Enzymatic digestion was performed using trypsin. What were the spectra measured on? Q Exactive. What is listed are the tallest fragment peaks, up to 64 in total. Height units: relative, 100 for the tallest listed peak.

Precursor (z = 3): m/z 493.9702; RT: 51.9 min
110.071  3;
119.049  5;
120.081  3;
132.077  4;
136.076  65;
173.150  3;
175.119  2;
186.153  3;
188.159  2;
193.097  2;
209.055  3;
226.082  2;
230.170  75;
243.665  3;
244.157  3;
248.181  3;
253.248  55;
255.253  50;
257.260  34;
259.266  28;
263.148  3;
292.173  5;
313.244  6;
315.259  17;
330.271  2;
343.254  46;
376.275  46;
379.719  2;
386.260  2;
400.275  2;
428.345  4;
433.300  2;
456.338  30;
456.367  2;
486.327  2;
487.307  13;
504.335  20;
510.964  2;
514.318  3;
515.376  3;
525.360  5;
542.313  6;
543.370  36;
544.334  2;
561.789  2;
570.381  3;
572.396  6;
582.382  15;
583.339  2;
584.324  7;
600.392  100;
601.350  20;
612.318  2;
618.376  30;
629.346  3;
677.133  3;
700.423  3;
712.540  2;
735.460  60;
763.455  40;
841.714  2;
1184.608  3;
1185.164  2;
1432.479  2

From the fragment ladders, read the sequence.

Since the precursor at m/z 493.9702 has charge 3+, its neutral mass is 1478.889 Da.

y ions in order from the C-terminus, measured from water plus a proton (19.018):
y1 376.275: +357.257 = K(+229.16)
y2 504.335: +128.060 = Q
y3 618.376: +114.041 = N
Between the last y ion and the whole peptide (MH+): 861.52 = residues not identified by this step

b series, reading in from the N-terminus, initial value a proton (1.007):
b1 343.254: +342.247 = L/I with the terminal +229.16
b2 456.338: +113.084 = L/I
b3 543.370: +87.032 = S
b4 600.392: +57.022 = G
b5 763.455: +163.063 = Y

The complement of y 618.376 lies 99.07 from b 763.455: V

We match the spectrum to [+229.1629]-LLSGYVNQK[+229.1629], calculated mass 1478.886 Da. These steps cannot tell L from I.

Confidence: high, 99%
Peaks accounted for: 136.076 (imm. Y); 230.170 (whole tag); 244.157 (y2-17^2+); 315.259 (a1); 343.254 (b1); 376.275 (y1); 428.345 (a2); 456.338 (b2); 486.327 (y2-18); 487.307 (y2-17); 504.335 (y2); 515.376 (a3); 525.360 (b3-18); 543.370 (b3); 572.396 (a4); 582.382 (b4-18); 600.392 (b4); 601.350 (y3-17); 618.376 (y3); 700.423 (y4-17); 735.460 (a5); 763.455 (b5)